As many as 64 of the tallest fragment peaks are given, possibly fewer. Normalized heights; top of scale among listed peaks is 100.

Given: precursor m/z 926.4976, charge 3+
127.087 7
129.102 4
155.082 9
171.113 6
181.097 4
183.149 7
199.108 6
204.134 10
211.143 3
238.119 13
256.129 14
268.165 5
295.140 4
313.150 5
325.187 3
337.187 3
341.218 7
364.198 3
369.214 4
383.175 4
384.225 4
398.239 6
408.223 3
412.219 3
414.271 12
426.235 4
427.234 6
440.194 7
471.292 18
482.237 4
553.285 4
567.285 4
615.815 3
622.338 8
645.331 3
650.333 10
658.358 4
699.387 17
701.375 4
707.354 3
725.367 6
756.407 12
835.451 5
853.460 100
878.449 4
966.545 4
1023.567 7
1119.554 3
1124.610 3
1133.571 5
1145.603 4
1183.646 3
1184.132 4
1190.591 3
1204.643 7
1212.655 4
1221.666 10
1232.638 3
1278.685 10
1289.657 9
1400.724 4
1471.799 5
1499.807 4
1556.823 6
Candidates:
  VGPTGPEGPRGNIGPLGPTGLPGPMGPIGK, probability 99%
Mods: none
Elemental formula: C123H201N35O36S
Calculated mass: 2776.4694 Da
Error: +0.6 ppm
Bonds covered: 15 of 29
Stretches of unproven order: V1-G5, P6-N12, P15-L16, P24-M25, P27-I28, G29-K30
Assigned peaks:
204.134	y(2)
414.271	y(4)
471.292	y(5)
699.387	y(7)
756.407	y(8)
853.460	y(9)
427.234	y(9)++
966.545	y(10)
1023.567	y(11)
1124.610	y(12)
1221.666	y(13)
1278.685	y(14)
1183.646	y(25)++
412.219	b(5)
1119.554	b(12)
1232.638	b(13)
1289.657	b(14)
645.331	b(14)++
1499.807	b(16)
1556.823	b(17)
1204.643	y(13)-NH3
1471.799	y(16)-NH3
337.187	b(4)-H2O
129.102	a(2)
384.225	a(5)
127.087	int. GP-CO
155.082	int. GP
171.113	int. IG
181.097	int. PT-H2O
183.149	int. PL-CO
199.108	int. PT
211.143	int. PL
238.119	int. GPT-H2O
256.129	int. GPT
268.165	int. IGP
313.150	int. GPTG
325.187	int. GPLG
369.214	int. LGPT
383.175	int. PGPM
440.194	int. PGPMG
553.285	int. PMGPIG

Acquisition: Precursors were fragmented using HCD. Origin: chemical peptide synthesis.